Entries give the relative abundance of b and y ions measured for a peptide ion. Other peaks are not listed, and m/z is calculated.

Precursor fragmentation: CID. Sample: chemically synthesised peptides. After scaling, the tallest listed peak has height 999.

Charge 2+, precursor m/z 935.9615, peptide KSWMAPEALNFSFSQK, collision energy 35
362.2034 | 30 "y(3)+"
402.2136 | 10 "b(3)+"
451.2155 | 10 "b(8)++"
485.7533 | 20 "y(8)++"
509.2718 | 30 "y(4)+"
533.2541 | 70 "b(4)+"
564.7789 | 10 "b(10)++"
585.7931 | 80 "y(10)++"
596.3038 | 60 "y(5)+"
604.2912 | 240 "b(5)+"
634.3195 | 120 "y(11)++"
669.8381 | 30 "y(12)++"
681.8292 | 20 "b(12)++"
701.3439 | 30 "b(6)+"
743.3723 | 90 "y(6)+"
755.3634 | 40 "b(13)++"
798.8794 | 20 "b(14)++"
828.3979 | 40 "y(14)++"
830.3865 | 40 "b(7)+"
857.4152 | 110 "y(7)+"
862.9087 | 80 "b(15)++"
871.9140 | 170 "y(15)++"
901.4236 | 60 "b(8)+"
970.4993 | 90 "y(8)+"
1014.5077 | 80 "b(9)+"
1041.5364 | 90 "y(9)+"
1128.5507 | 40 "b(10)+"
1170.5790 | 40 "y(10)+"
1267.6317 | 999 "y(11)+"
1275.6190 | 40 "b(11)+"
1338.6688 | 260 "y(12)+"
1362.6511 | 30 "b(12)+"
1469.7094 | 80 "y(13)+"
1509.7195 | 30 "b(13)+"
1596.7516 | 40 "b(14)+"
1655.7887 | 30 "y(14)+"
1724.8101 | 30 "b(15)+"
1742.8207 | 40 "y(15)+"

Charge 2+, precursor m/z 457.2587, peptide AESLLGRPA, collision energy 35
187.1077 | 230 "y(2)+"
201.0870 | 140 "b(2)+"
288.1190 | 50 "b(3)+"
343.2088 | 60 "y(3)+"
357.2189 | 50 "y(7)++"
364.2085 | 40 "b(7)++"
400.2303 | 999 "y(4)+"
401.2031 | 290 "b(4)+"
412.7349 | 40 "b(8)++"
421.7402 | 30 "y(8)++"
513.3143 | 380 "y(5)+"
514.2871 | 599 "b(5)+"
571.3086 | 40 "b(6)+"
626.3984 | 70 "y(6)+"
713.4304 | 270 "y(7)+"
727.4097 | 400 "b(7)+"

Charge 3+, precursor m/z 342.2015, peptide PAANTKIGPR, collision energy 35
169.0972 | 130 "b(2)+"
175.1190 | 30 "y(1)+"
221.6423 | 170 "y(4)++"
240.1343 | 40 "b(3)+"
272.1717 | 90 "y(2)+"
285.6897 | 40 "y(5)++"
292.1635 | 70 "b(6)++"
329.1932 | 759 "y(3)+"
336.2136 | 440 "y(6)++"
348.7056 | 50 "b(7)++"
354.1772 | 80 "b(4)+"
377.2163 | 30 "b(8)++"
393.2350 | 50 "y(7)++"
425.7427 | 40 "b(9)++"
428.7536 | 669 "y(8)++"
442.2773 | 999 "y(4)+"
455.2249 | 170 "b(5)+"
464.2722 | 959 "y(9)++"
570.3722 | 20 "y(5)+"
583.3198 | 130 "b(6)+"
671.4199 | 10 "y(6)+"

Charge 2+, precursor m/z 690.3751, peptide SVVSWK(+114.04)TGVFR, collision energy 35
286.1761 | 100 "b(3)+"
322.1874 | 270 "y(2)+"
373.2082 | 70 "b(4)+"
401.2163 | 10 "b(6)++"
411.2350 | 20 "y(6)++"
421.2558 | 100 "y(3)+"
478.2773 | 270 "y(4)+"
504.2747 | 140 "y(7)++"
547.7907 | 519 "y(8)++"
559.2875 | 30 "b(5)+"
579.3250 | 639 "y(5)+"
597.3250 | 999 "y(9)++"
603.3193 | 10 "b(10)++"
646.8591 | 70 "y(10)++"
801.4254 | 170 "b(6)+"
821.4628 | 519 "y(6)+"
902.4730 | 90 "b(7)+"
959.4945 | 50 "b(8)+"
1007.5421 | 220 "y(7)+"
1058.5629 | 160 "b(9)+"
1094.5741 | 500 "y(8)+"
1193.6426 | 90 "y(9)+"
1205.6313 | 80 "b(10)+"

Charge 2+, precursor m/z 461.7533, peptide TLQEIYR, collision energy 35
175.1190 | 30 "y(1)+"
215.1390 | 240 "b(2)+"
338.1823 | 120 "y(2)+"
343.1976 | 50 "b(3)+"
354.6874 | 400 "y(5)++"
411.2294 | 40 "y(6)++"
451.2664 | 70 "y(3)+"
472.2402 | 30 "b(4)+"
580.3090 | 300 "y(4)+"
585.3243 | 50 "b(5)+"
708.3675 | 999 "y(5)+"
748.3876 | 20 "b(6)+"

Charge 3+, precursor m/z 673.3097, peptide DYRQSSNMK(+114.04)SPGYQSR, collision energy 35
262.1510 | 30 "y(2)+"
354.1772 | 190 "y(6)++"
390.2096 | 50 "y(3)+"
397.6932 | 70 "y(7)++"
426.1858 | 10 "b(7)++"
435.1987 | 50 "b(3)+"
491.7060 | 30 "b(8)++"
518.7621 | 60 "y(8)++"
553.2729 | 60 "y(4)+"
563.2573 | 40 "b(4)+"
584.2824 | 120 "y(9)++"
610.2944 | 150 "y(5)+"
612.7750 | 330 "b(9)++"
641.3038 | 110 "y(10)++"
650.2892 | 100 "b(5)+"
656.2910 | 340 "b(10)++"
684.8199 | 20 "y(11)++"
704.8173 | 20 "b(11)++"
707.3471 | 999 "y(6)+"
728.3359 | 20 "y(12)++"
733.3281 | 20 "b(12)++"
737.3213 | 80 "b(6)+"
792.3652 | 10 "y(13)++"
794.3792 | 709 "y(7)+"
814.8597 | 30 "b(13)++"
851.3642 | 160 "b(7)+"
870.4157 | 30 "y(14)++"
878.8890 | 30 "b(14)++"
922.4050 | 20 "b(15)++"
982.4047 | 300 "b(8)+"
1036.5171 | 60 "y(8)+"
1224.5426 | 20 "b(9)+"
1311.5746 | 50 "b(10)+"

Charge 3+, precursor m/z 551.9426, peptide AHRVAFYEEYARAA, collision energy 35
161.0921 | 10 "y(2)+"
183.1059 | 30 "b(3)++"
209.1033 | 70 "b(2)+"
232.6400 | 20 "b(4)++"
268.1586 | 70 "b(5)++"
276.1505 | 90 "y(5)++"
317.1932 | 200 "y(3)+"
340.6718 | 30 "y(6)++"
341.6928 | 290 "b(6)++"
365.2044 | 70 "b(3)+"
388.2303 | 679 "y(4)+"
405.1931 | 70 "y(7)++"
423.2245 | 629 "b(7)++"
464.2728 | 100 "b(4)+"
486.7247 | 140 "y(8)++"
487.7458 | 999 "b(8)++"
535.3099 | 370 "b(5)+"
560.2589 | 20 "y(9)++"
595.7775 | 10 "y(10)++"
633.7988 | 589 "b(10)++"
645.3117 | 40 "y(11)++"
669.3173 | 270 "b(11)++"
680.3362 | 849 "y(6)+"
682.3784 | 549 "b(6)+"
723.3622 | 300 "y(12)++"
747.3679 | 320 "b(12)++"
782.8864 | 390 "b(13)++"
791.8917 | 100 "y(13)++"
809.3788 | 410 "y(7)+"
845.4417 | 240 "b(7)+"
972.4421 | 70 "y(8)+"
974.4843 | 130 "b(8)+"
1103.5269 | 50 "b(9)+"
1119.5105 | 20 "y(9)+"

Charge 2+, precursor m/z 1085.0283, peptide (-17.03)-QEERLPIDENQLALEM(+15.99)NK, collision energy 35
408.1911 | 50 "y(3)+"
526.2256 | 80 "b(4)+"
537.2337 | 50 "y(4)+"
538.7739 | 10 "y(9)++"
639.3097 | 110 "b(5)+"
650.3178 | 90 "y(5)+"
668.3124 | 50 "b(11)++"
721.3549 | 80 "y(6)+"
724.8544 | 50 "b(12)++"
760.3730 | 30 "b(13)++"
822.4191 | 20 "y(14)++"
834.4390 | 60 "y(7)+"
849.4465 | 130 "b(7)+"
881.4363 | 10 "b(15)++"
900.4697 | 100 "y(15)++"
962.4976 | 10 "y(8)+"
964.4734 | 999 "b(8)+"
1011.9755 | 10 "b(17)++"
1076.5405 | 70 "y(9)+"
1093.5160 | 60 "b(9)+"
1205.5830 | 430 "y(10)+"
1207.5590 | 80 "b(10)+"
1320.6100 | 60 "y(11)+"
1335.6176 | 130 "b(11)+"
1448.7015 | 240 "b(12)+"
1519.7388 | 250 "b(13)+"
1530.7468 | 80 "y(13)+"
1632.8228 | 210 "b(14)+"
1643.8309 | 20 "y(14)+"
1761.8654 | 180 "b(15)+"
1908.9008 | 30 "b(16)+"

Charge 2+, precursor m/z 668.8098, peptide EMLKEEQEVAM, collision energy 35
221.0954 | 130 "y(2)+"
261.0904 | 20 "b(2)+"
320.1638 | 40 "y(3)+"
374.1744 | 30 "b(3)+"
444.7102 | 10 "b(7)++"
449.2065 | 40 "y(4)+"
482.2262 | 10 "y(8)++"
502.2694 | 80 "b(4)+"
509.2315 | 120 "b(8)++"
538.7682 | 20 "y(9)++"
558.7657 | 300 "b(9)++"
577.2650 | 50 "y(5)+"
594.2842 | 999 "b(10)++"
604.2885 | 30 "y(10)++"
631.3120 | 40 "b(5)+"
706.3076 | 10 "y(6)+"
760.3546 | 50 "b(6)+"
835.3502 | 30 "y(7)+"
888.4131 | 80 "b(7)+"
963.4452 | 30 "y(8)+"
1017.4557 | 120 "b(8)+"
1076.5293 | 30 "y(9)+"
1116.5242 | 500 "b(9)+"
1187.5613 | 80 "b(10)+"

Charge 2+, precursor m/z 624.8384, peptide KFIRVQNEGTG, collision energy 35
234.1084 | 20 "y(3)+"
276.1707 | 51 "b(2)+"
363.1510 | 41 "y(4)+"
386.7451 | 41 "b(6)++"
389.2547 | 51 "b(3)+"
430.7147 | 20 "y(8)++"
443.7665 | 71 "b(7)++"
477.1940 | 153 "y(5)+"
487.2567 | 41 "y(9)++"
508.2878 | 550 "b(8)++"
536.7985 | 581 "b(9)++"
545.3558 | 285 "b(4)+"
560.7909 | 92 "y(10)++"
587.3224 | 999 "b(10)++"
605.2526 | 82 "y(6)+"
644.4243 | 265 "b(5)+"
704.3210 | 71 "y(7)+"
772.4828 | 632 "b(6)+"
860.4221 | 224 "y(8)+"
886.5258 | 285 "b(7)+"
973.5061 | 428 "y(9)+"
1015.5684 | 204 "b(8)+"
1072.5898 | 153 "b(9)+"
1120.5746 | 693 "y(10)+"

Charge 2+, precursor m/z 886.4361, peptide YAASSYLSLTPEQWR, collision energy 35
361.1983 | 30 "y(2)+"
489.2568 | 20 "y(3)+"
618.2994 | 10 "y(4)+"
643.2722 | 30 "b(6)+"
715.3522 | 999 "y(5)+"
756.3563 | 80 "b(7)+"
769.3859 | 20 "y(13)++"
816.3999 | 809 "y(6)+"
843.3883 | 40 "b(8)+"
929.4839 | 170 "y(7)+"
956.4724 | 120 "b(9)+"
1016.5160 | 370 "y(8)+"
1057.5200 | 200 "b(10)+"
1129.6000 | 150 "y(9)+"
1292.6633 | 60 "y(10)+"
1379.6954 | 30 "y(11)+"
1411.6740 | 30 "b(13)+"
1466.7274 | 10 "y(12)+"
1597.7533 | 10 "b(14)+"